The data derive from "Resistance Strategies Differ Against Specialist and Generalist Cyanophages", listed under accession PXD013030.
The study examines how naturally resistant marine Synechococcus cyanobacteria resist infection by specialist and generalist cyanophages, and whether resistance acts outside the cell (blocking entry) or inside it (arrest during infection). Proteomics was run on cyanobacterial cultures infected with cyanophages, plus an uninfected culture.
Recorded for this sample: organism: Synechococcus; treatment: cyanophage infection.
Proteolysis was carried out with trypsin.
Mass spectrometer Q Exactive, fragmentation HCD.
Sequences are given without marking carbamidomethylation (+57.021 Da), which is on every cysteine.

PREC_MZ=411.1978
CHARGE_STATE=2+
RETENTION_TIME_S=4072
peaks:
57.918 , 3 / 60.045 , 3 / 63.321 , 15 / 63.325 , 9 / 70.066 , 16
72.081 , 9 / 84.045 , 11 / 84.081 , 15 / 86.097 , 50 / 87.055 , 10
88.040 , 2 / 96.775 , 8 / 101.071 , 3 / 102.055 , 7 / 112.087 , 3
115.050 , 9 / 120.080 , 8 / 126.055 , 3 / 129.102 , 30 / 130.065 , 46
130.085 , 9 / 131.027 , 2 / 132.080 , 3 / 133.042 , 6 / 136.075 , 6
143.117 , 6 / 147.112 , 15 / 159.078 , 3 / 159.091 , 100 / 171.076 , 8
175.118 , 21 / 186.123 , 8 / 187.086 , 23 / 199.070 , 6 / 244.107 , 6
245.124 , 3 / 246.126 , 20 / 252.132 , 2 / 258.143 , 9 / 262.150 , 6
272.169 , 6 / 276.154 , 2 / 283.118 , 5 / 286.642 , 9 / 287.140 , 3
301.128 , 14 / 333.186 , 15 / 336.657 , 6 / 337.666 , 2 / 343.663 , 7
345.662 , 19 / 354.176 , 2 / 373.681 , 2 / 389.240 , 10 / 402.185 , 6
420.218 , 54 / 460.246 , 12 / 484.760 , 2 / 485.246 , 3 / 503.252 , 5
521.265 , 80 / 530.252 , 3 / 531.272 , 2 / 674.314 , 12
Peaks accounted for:
- 175.12: y1 +R
- 262.15: y2 +S
- 333.19: y3 +A
- 420.22: y4 +S
- 521.27: y5 +T
- 354.18: y6^2 +W
- 115.05: b2 +GG
- 301.13: b3 +W
- 245.12: y2-17
- 503.25: y5-18
- 252.13: y5-18^2
- 345.66: y6-17^2
- 373.68: y7-18^2
- 283.12: b3-18
- 87.06: a2
- 244.11: internal GW
- 60.05: Imm-S
- 112.09: Imm-R-17
- 159.09: Imm-W
Putative peptide: GGWTSASR [high]
Modified residues: none
Elemental formula: C34H52N12O12
Intensity explained: 45%
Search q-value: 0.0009
Specificity: one end was not made by the enzyme
Residues the ladder does not order: none